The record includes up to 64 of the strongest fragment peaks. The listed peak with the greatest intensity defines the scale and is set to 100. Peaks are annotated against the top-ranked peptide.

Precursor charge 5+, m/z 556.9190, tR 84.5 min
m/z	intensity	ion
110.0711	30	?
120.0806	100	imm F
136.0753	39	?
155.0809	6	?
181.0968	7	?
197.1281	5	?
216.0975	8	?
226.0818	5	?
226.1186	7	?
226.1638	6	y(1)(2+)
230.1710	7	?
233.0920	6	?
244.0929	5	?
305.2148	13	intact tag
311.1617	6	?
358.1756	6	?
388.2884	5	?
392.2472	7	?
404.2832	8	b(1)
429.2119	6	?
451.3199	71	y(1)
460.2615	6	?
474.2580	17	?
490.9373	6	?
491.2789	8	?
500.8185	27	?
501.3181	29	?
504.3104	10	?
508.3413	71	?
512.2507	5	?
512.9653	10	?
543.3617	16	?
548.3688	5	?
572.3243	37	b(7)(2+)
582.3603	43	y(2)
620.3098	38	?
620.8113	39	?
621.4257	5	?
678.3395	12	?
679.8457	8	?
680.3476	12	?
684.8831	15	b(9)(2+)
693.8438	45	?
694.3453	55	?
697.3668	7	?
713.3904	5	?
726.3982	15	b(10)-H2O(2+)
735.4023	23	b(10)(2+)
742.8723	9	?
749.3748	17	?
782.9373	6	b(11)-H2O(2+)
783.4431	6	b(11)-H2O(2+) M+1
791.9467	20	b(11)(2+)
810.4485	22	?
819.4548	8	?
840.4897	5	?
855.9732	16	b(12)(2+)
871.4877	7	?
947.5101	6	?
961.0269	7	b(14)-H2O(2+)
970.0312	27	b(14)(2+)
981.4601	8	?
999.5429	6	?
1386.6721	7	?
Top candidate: [+304.2071]-VQTERPQPQTLQLDFLMK[+304.2071]
Assignment confidence: near certain
PTMs: a TMTpro tag on the N-terminus and a TMTpro tag on K18; Monoisotopic mass: 2779.5552 Da; Precursor error: +1.2 ppm; Share of listed intensity explained: 38%; Cleavages seen: 9 of 17; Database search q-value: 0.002; Source protein: Dynactin subunit 6 (DCTN6, O00399); Position in protein: 152-169; Taxon: Homo sapiens; Observed mass: 2779.559 Da

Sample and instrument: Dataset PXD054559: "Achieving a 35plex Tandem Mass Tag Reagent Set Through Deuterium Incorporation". The sample comes from Homo sapiens. Cell lysis in 8 M urea/EPPS, reduction (TCEP), alkylation (iodoacetamide), chloroform-methanol precipitation, Lys-C/trypsin digestion, TMTpro/TMTproD labelling with bridge channel, pooling, Sep-Pak desalting; Orbitrap Exploris 480 / Eclipse LC-MS/MS. Conditions of this sample: material: cells. The sample was digested using trypsin. The technique used to fragment the peptides was HCD.